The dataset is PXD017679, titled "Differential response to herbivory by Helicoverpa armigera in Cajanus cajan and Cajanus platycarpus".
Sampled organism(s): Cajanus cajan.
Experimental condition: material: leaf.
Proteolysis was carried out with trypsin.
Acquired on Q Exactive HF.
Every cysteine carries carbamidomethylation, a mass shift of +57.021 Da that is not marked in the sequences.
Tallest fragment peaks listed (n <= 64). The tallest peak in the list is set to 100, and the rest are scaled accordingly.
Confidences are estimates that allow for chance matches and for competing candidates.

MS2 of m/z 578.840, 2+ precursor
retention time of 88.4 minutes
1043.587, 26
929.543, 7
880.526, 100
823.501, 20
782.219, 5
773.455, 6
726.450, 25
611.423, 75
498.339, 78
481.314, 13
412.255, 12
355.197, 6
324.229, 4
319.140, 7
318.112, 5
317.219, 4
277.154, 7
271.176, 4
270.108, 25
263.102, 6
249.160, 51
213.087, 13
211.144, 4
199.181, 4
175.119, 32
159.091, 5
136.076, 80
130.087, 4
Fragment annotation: y1 = 175.119, y4 = 498.339, y5 = 611.423, y6 = 726.450, y7 = 823.501, y7²⁺ = 412.255, y8 = 880.526, y9 = 1043.587, b2 = 277.154, y2-NH3 = 271.176, y4-NH3 = 481.314, a2 = 249.160, int. IP = 211.144, int. PD = 213.087, int. GPD = 270.108, int. IPL = 324.229, imm. Y = 136.076
Shortlist:
#1 IYGPDIPLLR (confident, 99%)
Modified residues: none | Chemical formula: C55H89N13O14 | Theoretical neutral mass: 1155.6652 Da | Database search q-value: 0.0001 | Protein: alpha-D-xyloside xylohydrolase (KK1_046894, A0A151QQ78) | Position in protein: 62-71 | Protein's organism: Cajanus cajan | Observed mass: 1155.665 Da | Order taken from the database: P7-L9